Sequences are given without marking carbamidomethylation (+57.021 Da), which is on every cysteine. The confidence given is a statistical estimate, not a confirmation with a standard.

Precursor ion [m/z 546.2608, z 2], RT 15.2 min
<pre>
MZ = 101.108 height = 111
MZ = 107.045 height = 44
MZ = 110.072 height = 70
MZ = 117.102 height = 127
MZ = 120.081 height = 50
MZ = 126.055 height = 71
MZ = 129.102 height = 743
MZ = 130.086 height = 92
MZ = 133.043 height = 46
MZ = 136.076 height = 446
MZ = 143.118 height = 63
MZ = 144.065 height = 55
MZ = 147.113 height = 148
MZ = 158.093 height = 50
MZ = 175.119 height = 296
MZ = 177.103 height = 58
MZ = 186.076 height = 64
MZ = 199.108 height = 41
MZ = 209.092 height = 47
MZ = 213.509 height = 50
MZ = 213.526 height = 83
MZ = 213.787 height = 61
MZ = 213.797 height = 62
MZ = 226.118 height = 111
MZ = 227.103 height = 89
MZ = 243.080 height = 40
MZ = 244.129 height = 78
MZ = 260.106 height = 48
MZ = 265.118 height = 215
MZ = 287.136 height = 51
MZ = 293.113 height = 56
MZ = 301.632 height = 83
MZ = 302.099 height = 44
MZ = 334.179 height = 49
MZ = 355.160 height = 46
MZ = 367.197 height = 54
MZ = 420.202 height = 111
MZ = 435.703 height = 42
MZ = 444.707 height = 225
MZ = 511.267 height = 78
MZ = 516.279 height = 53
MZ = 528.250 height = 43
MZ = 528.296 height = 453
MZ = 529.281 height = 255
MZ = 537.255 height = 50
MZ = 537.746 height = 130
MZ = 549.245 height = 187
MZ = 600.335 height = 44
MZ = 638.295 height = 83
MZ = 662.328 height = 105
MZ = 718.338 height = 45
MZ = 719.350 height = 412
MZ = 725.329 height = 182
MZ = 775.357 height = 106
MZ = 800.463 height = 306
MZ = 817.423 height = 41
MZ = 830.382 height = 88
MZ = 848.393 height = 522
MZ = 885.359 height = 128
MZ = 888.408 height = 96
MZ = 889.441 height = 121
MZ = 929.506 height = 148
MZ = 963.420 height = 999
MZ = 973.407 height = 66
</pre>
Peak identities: 101.108 is a1, 158.093 is y1-NH3, 175.119 is y1, 226.118 is b2-H2O, 227.103 is b2-NH3, 244.129 is b2, 302.099 is DEG internal, 355.160 is b3-H2O, 420.202 is y3, 537.255 is p-H2O^2+, 537.746 is p-NH3^2+, 549.245 is y4, 662.328 is y5, 719.350 is y6, 830.382 is y7-H2O, 848.393 is y7, 963.420 is y8
Candidate: KDEGLENMR, probability 0.99
Monoisotopic mass: 1090.5077 Da
Mass error: -0.6 ppm
Bonds covered: 7 of 8
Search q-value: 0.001
Neutral mass: 1090.507 Da
Stretches of unproven order: N7-M8

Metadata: The sample comes from Xenopus laevis. Conditions of this sample: material: calvaria bone (frontoparietal); time: stage NF60 (metamorphic tadpole). Protease: trypsin. Fragmentation by HCD; spectra measured on Q Exactive HF-X.